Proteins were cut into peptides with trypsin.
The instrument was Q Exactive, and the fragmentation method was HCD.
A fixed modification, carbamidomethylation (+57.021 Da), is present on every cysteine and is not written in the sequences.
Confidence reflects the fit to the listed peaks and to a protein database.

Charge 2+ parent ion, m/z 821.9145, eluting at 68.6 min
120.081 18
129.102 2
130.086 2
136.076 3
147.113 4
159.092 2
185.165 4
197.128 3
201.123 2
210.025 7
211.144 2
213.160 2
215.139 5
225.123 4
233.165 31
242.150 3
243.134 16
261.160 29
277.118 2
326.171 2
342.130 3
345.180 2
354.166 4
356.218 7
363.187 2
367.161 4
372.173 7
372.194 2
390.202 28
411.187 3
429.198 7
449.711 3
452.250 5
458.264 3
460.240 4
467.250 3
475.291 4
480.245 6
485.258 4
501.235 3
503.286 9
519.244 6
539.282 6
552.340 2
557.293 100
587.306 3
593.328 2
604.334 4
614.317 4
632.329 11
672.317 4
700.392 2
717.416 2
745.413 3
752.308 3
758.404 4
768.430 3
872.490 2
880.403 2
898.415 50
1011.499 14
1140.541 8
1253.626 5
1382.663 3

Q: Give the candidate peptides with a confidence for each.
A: FLELELPEDPPSEK
How sure: secure

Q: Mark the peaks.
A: y_1 at 147.113, y_3 at 363.187, y_4 at 460.240, y_5 at 557.293, y_6 at 672.317, y_8 at 898.415, y_8(2+) at 449.711, y_9 at 1011.499, y_10 at 1140.541, y_11 at 1253.626, y_12 at 1382.663, b_2 at 261.160, b_3 at 390.202, b_4 at 503.286, b_5 at 632.329, b_6 at 745.413, y_1-H2O at 129.102, y_1-NH3 at 130.086, y_3-H2O at 345.180, y_5-H2O at 539.282, y_8-H2O at 880.403, b_3-H2O at 372.194, b_5-H2O at 614.317, a_2 at 233.165, a_4 at 475.291, a_5 at 604.334, a_6 at 717.416, int(LP) at 211.144, int(LE-CO) at 215.139, int(LE-H2O) at 225.123, int(LE) at 243.134, int(PED) at 342.130, int(ELE-H2O) at 354.166, int(LEL) at 356.218, int(ELE) at 372.173, int(PPSE) at 411.187, int(LELE) at 485.258, imm F at 120.081

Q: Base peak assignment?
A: m/z 557.293: y_5, the last 5 residues (PPSEK), charge 1+.

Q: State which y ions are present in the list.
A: y1, y3, y4, y5, y6, y8, y9, y10, y11 and y12.